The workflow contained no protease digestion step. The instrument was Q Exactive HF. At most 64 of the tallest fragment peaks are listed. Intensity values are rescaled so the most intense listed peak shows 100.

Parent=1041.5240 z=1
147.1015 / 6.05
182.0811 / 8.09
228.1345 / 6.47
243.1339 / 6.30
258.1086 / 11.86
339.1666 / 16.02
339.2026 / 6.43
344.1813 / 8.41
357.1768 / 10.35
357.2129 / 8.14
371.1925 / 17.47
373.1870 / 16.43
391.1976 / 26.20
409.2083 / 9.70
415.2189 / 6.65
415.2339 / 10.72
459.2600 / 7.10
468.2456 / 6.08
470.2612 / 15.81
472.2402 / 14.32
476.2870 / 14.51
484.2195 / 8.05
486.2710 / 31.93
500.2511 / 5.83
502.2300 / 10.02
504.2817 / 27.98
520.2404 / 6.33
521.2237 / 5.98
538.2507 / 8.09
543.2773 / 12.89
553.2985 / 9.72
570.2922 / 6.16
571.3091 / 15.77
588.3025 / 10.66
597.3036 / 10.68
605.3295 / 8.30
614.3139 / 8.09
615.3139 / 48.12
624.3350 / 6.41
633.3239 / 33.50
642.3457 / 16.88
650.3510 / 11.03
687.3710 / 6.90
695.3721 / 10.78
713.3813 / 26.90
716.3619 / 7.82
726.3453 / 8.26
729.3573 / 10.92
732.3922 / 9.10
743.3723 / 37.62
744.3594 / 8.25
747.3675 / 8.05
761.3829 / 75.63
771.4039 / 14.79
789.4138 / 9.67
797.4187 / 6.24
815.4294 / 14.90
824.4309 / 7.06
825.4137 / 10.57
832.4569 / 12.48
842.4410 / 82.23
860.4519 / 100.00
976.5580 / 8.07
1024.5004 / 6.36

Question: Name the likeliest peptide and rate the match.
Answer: {"FAATLEQVY": "99%"}

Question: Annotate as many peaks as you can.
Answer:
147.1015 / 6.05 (?)
182.0811 / 8.09 (y1)
228.1345 / 6.47 (int(QV))
243.1339 / 6.30 (int(LE))
258.1086 / 11.86 (int(EQ))
339.1666 / 16.02 (int(EQV-H2O))
339.2026 / 6.43 (?)
344.1813 / 8.41 (int(TLE))
357.1768 / 10.35 (int(EQV))
357.2129 / 8.14 (int(AATL))
371.1925 / 17.47 (int(LEQ))
373.1870 / 16.43 (b4-H2O)
391.1976 / 26.20 (b4)
409.2083 / 9.70 (y3)
415.2189 / 6.65 (int(ATLE))
415.2339 / 10.72 (?)
459.2600 / 7.10 (?)
468.2456 / 6.08 (?)
470.2612 / 15.81 (int(LEQV))
472.2402 / 14.32 (int(TLEQ))
476.2870 / 14.51 (a5)
484.2195 / 8.05 (?)
486.2710 / 31.93 (b5-H2O)
500.2511 / 5.83 (?)
502.2300 / 10.02 (?)
504.2817 / 27.98 (b5)
520.2404 / 6.33 (y4-H2O)
521.2237 / 5.98 (y4-NH3)
538.2507 / 8.09 (y4)
543.2773 / 12.89 (?)
553.2985 / 9.72 (?)
570.2922 / 6.16 (?)
571.3091 / 15.77 (?)
588.3025 / 10.66 (?)
597.3036 / 10.68 (?)
605.3295 / 8.30 (a6)
614.3139 / 8.09 (?)
615.3139 / 48.12 (b6-H2O)
624.3350 / 6.41 (?)
633.3239 / 33.50 (b6)
642.3457 / 16.88 (?)
650.3510 / 11.03 (?)
687.3710 / 6.90 (?)
695.3721 / 10.78 (?)
713.3813 / 26.90 (?)
716.3619 / 7.82 (?)
726.3453 / 8.26 (?)
729.3573 / 10.92 (?)
732.3922 / 9.10 (?)
743.3723 / 37.62 (b7-H2O)
744.3594 / 8.25 (b7-NH3)
747.3675 / 8.05 (?)
761.3829 / 75.63 (b7)
771.4039 / 14.79 (?)
789.4138 / 9.67 (?)
797.4187 / 6.24 (?)
815.4294 / 14.90 (?)
824.4309 / 7.06 (?)
825.4137 / 10.57 (?)
832.4569 / 12.48 (a8)
842.4410 / 82.23 (b8-H2O)
860.4519 / 100.00 (b8)
976.5580 / 8.07 (?)
1024.5004 / 6.36 (precursor-NH3)

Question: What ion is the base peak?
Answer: You are looking at b8 at m/z 860.4519, which corresponds to the first 8 residues (FAATLEQV), charge 1+.

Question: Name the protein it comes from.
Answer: Ceramide glucosyltransferase (UGCG, Q16739, Homo sapiens), residues 180 to 188.

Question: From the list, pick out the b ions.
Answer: b4, b5, b6, b7 and b8.

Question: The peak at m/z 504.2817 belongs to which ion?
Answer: It is b5 at m/z 504.2817: the first 5 residues (FAATL), charge 1+.